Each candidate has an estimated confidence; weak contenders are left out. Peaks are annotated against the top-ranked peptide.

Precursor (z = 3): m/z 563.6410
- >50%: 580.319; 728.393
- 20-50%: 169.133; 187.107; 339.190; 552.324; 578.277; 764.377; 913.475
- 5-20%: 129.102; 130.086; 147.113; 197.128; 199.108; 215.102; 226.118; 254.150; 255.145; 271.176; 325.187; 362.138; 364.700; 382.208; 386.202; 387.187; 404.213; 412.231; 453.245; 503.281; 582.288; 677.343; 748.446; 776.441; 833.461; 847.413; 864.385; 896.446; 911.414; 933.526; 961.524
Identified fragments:
580.319 → b(6)
728.393 → y(6)
339.190 → b(7)^2+
552.324 → a(6)
169.133 → internal-PV-CO
913.475 → y(8)
226.118 → internal-QP
503.281 → y(4)
776.441 → b(8)
364.700 → y(6)^2+
147.113 → y(1)
129.102 → y(1)-H2O
833.461 → b(9)
748.446 → a(8)
197.128 → internal-PV
325.187 → internal-PQV
404.213 → y(3)
961.524 → b(10)
412.231 → b(4)
933.526 → a(10)
453.245 → internal-QPQV
896.446 → y(8)-NH3
130.086 → y(1)-NH3
255.145 → b(5)^2+
382.208 → internal-PVGQ
387.187 → y(3)-NH3
199.108 → internal-PT
582.288 → internal-PQVQE
254.150 → internal-PVG
386.202 → y(3)-H2O
Likeliest peptide: GRPTPAPVGQPQVQEK (99%)
Chemical formula: C73H121N23O23 | Intensity explained: 79% | Bond coverage: 10 of 15 | Organism: Sparus aurata | Precursor neutral mass: 1687.901 Da | Stretches of unproven order: G1-T4, P11-Q12, Q14-E15

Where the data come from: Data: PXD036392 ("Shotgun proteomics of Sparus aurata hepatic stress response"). In terms of species, the sample is from Sparus aurata. Experimental condition: material: liver; trial: net handling; time: 45 days. Protease used: trypsin. The instrument in this experiment was Q Exactive.